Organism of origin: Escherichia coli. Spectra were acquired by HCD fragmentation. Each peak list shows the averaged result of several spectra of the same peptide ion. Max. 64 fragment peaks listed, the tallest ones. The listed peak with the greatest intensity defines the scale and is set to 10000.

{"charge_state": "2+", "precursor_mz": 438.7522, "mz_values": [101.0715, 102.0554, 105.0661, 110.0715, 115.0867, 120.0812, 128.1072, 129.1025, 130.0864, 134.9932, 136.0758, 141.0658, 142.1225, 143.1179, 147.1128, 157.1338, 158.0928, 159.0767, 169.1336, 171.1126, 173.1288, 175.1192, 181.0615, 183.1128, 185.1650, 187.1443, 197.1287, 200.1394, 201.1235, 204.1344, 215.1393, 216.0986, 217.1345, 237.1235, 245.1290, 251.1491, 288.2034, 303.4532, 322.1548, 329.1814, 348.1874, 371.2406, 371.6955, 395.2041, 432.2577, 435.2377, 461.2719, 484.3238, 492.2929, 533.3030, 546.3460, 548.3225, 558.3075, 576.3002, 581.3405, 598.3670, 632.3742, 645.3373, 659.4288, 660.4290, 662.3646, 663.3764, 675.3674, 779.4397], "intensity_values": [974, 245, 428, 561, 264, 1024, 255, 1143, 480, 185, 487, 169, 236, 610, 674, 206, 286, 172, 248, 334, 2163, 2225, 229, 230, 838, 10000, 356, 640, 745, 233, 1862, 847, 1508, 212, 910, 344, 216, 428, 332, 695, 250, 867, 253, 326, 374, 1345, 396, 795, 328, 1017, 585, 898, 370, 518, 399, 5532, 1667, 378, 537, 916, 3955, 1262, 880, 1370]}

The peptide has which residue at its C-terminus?
It is arginine (R).

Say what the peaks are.
y1 175.1192 | y2 322.1548 | y3 435.2377 | y4 548.3225 | y5 662.3646 | b2 215.1393 | b3 329.1814 | y1-NH3 158.0928 | y3-CH4SO 371.2406 | y4-CH4SO 484.3238 | y5-CH4SO 598.3670 | y5-NH3 645.3373 | b2-H2O 197.1287 | a2 187.1443 | y5 isotope 663.3764

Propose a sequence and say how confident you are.
TLNIIM(ox)R (99%)

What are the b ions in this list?
b2 and b3.

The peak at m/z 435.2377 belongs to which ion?
The ion y3 gives the peak at m/z 435.2377; it corresponds to the last 3 residues (IMR), charge 1+.